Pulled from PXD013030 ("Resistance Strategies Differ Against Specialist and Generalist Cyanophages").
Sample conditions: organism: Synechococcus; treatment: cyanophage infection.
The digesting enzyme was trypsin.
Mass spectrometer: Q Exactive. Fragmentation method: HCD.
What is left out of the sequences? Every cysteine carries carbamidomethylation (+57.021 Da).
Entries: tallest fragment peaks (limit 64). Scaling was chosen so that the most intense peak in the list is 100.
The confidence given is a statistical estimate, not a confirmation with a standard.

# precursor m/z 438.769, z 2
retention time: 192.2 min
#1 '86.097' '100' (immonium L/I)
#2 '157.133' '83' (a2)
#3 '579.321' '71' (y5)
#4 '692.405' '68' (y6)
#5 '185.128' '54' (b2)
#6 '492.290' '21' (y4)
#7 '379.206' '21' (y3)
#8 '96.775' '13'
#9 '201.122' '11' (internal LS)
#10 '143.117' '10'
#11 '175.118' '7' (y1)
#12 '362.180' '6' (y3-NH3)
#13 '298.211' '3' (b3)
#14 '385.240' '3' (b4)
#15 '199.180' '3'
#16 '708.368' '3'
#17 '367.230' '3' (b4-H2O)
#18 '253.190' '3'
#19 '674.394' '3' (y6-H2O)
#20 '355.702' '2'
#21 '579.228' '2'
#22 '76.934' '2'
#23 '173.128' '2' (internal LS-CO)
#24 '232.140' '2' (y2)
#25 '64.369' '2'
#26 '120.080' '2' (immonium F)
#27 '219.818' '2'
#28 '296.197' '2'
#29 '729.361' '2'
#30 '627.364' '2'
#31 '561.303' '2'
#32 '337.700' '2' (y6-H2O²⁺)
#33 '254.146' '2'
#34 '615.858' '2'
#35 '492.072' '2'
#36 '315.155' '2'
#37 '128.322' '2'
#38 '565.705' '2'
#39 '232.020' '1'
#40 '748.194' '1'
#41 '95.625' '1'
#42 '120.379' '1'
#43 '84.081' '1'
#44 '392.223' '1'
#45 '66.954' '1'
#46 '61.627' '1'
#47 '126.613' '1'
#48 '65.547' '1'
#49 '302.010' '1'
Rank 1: ALLSIFGR 99%
Molecular formula: C41H69N11O10
Calculated mass: 875.5229 Da
Matched intensity: 86%
Backbone bonds with an ion: 6 of 7
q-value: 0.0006
Order taken from the database: A1-L2